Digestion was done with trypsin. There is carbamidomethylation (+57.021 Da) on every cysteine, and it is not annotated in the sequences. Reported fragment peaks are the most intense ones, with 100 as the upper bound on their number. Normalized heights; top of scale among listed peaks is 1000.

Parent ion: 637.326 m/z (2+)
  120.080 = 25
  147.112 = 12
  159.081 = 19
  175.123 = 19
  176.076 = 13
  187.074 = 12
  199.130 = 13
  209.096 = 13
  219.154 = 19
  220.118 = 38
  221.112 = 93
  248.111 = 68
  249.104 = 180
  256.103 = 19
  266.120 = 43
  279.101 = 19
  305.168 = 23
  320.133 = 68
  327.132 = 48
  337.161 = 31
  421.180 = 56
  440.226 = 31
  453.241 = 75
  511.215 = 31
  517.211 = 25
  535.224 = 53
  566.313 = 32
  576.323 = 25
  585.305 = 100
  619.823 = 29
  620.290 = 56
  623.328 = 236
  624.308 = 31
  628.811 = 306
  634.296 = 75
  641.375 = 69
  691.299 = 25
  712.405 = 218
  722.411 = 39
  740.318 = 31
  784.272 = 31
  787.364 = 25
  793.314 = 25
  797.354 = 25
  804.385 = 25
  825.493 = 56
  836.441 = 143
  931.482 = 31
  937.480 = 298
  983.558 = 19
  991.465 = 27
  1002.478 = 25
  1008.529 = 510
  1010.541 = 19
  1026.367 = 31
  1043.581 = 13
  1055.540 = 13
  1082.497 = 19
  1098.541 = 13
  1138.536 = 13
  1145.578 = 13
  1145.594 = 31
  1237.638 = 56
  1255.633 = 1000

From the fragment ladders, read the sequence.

The precursor ion at m/z 637.326 carries charge 2+, so its neutral mass is 1272.637 Da.

y series | from C-terminus | start H2O + H+ (19.018):
y1 175.123: +156.105 = R
y3 453.241: +278.118 = a gap that could be F + M
y4 566.313: +113.072 = L/I
y5 623.328: +57.015 = G
y6 722.411: +99.083 = V
y7 836.441: +114.030 = N
y8 937.480: +101.039 = T
y9 1008.529: +71.049 = A
y10 1145.594: +137.065 = H
Remainder from the last y ion to MH+: 128.05 = Q

b ions: N-terminus first, starting mass one proton (1.007):
b2 266.120: +265.113 = a gap that could be H + Q
b3 337.161: +71.041 = A

So far the sequence reads QHATNVGL[278.118]R, with masses in place of the unread parts. Mass does not tell L from I, so L stands for either.

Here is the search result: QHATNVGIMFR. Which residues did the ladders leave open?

MF accounts for the 278.118 gap (calc. 278.109).
The peptide's calculated mass is 1272.640 Da.

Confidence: 0.99
Matched peaks:
120.080: Imm-F
175.123: y1
248.111: b2-H2O
249.104: b2-NH3
266.120: b2
305.168: y2-NH3
320.133: b3-NH3
337.161: b3
421.180: b4-NH3
453.241: y3
535.224: b5-NH3
566.313: y4
623.328: y5
628.811: parent-NH3^2
634.296: b6-NH3
691.299: b7-NH3
722.411: y6
804.385: b8-NH3
836.441: y7
937.480: y8
991.465: y9-NH3
1008.529: y9
1082.497: b10-NH3
1145.594: y10